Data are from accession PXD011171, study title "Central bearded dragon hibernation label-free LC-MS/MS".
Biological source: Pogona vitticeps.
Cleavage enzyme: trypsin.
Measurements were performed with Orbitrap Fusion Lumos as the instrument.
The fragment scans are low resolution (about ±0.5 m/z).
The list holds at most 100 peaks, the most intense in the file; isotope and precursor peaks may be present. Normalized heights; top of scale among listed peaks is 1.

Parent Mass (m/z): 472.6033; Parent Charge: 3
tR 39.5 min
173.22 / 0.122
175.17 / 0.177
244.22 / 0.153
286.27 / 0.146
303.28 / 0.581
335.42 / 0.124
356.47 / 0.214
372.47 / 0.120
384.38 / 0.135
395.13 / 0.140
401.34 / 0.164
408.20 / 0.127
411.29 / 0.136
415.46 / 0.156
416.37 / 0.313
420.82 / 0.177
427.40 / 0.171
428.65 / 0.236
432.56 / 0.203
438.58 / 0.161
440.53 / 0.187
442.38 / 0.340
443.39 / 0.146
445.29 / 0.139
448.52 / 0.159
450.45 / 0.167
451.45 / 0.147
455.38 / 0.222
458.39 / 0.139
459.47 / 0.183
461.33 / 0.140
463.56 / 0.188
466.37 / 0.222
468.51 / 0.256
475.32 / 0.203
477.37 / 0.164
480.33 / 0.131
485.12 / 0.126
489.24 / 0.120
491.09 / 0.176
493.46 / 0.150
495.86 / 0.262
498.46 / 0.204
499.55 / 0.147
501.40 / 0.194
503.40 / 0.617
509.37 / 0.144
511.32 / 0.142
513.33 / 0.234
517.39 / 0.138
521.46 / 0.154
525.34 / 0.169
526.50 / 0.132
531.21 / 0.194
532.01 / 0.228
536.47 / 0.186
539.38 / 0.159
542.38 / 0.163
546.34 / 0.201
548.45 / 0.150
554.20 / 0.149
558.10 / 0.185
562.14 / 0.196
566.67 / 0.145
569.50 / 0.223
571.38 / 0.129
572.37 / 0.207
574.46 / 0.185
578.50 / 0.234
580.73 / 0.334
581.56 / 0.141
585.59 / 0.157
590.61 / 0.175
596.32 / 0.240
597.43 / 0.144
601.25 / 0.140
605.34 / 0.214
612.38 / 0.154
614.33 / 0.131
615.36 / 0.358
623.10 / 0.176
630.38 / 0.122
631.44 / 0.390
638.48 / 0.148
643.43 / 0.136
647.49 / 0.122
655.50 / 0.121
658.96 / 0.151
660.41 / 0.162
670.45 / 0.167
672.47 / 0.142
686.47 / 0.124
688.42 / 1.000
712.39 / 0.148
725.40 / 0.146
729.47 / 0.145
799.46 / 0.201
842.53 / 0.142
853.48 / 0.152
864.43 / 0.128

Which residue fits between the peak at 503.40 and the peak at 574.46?
The spacing of 71.06 matches alanine (A), whose residue mass is 71.04.

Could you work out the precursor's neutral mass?
1414.788 Da. Working: subtract the proton mass 1.00728 from the m/z, then multiply by 3.

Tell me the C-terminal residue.
Arginine, i.e. R.

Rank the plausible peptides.
#1 LKQSSALGGASLGAR [secure]

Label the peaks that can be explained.
y1 (175.17), y3-NH3 (286.27), y3 (303.28), y9(2+) (401.34), y4 (416.37), y11(2+) (480.33), y5 (503.40), y6 (574.46), b6 (615.36), y7 (631.44), y8 (688.42), b9 (842.53)

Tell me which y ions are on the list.
y1, y3, y4, y5, y6, y7, y8, y9 and y11.

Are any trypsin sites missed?
Yes, 1: after K2.

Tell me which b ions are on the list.
b6 and b9.

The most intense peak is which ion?
m/z 688.42 is due to y8, that is, the last 8 residues (GGASLGAR), charge 1+.